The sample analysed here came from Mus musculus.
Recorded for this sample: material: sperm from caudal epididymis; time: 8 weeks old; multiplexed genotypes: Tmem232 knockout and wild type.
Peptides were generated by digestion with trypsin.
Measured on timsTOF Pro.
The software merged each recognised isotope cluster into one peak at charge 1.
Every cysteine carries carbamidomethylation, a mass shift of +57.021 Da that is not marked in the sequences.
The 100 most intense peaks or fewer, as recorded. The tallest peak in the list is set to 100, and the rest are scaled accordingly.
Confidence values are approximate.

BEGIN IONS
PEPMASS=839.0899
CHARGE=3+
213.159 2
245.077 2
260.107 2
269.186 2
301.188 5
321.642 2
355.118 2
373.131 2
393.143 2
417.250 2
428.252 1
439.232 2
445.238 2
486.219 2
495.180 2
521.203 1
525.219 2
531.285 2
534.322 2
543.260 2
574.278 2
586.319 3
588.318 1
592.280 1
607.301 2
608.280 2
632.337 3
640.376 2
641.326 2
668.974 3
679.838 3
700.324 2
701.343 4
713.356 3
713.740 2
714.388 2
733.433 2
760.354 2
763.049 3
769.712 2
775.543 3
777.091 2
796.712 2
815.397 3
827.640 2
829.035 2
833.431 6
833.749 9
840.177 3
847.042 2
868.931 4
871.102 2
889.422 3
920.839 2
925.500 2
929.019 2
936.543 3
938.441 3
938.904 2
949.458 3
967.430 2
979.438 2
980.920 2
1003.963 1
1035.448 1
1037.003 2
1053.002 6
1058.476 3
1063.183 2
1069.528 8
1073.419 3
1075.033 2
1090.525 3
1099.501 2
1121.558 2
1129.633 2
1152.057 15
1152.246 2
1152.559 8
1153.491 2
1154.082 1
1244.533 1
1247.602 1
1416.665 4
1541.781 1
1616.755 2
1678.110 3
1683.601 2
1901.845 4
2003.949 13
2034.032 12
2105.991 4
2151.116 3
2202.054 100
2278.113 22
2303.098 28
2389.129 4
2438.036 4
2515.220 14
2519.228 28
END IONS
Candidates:
  VLTPTQVM(ox)N(deam)RPSSISWDGLDPGK (prob. 0.95)
Elemental formula: C109H175N29O37S | Bond coverage: 11 of 22 | Protein match: Phosphatidylethanolamine-binding protein 1 (Pebp1, P70296) | Protein positions: 40-62 | Taxon: Mus musculus | Observed mass: 2514.248 Da | Stretches of unproven order: V1-L2, V7-M8, N9-R10, P11-I14, S15-W16, G18-D20, P21-K23
Peak labels: [(2202.054, "y(20)"), (2303.098, "y(21)"), (1152.057, "y(21)++"), (2003.949, "y(18)"), (1069.528, "y(10)-H2O"), (1152.559, "y(21)++ iso1"), (1053.002, "y(19)++"), (301.188, "y(3)"), (701.343, "y(7)"), (938.441, "y(17)++"), (679.838, "y(13)++"), (815.397, "y(15)++"), (586.319, "y(6)"), (213.159, "b(2)"), (640.376, "b(6)"), (1541.781, "b(14)")]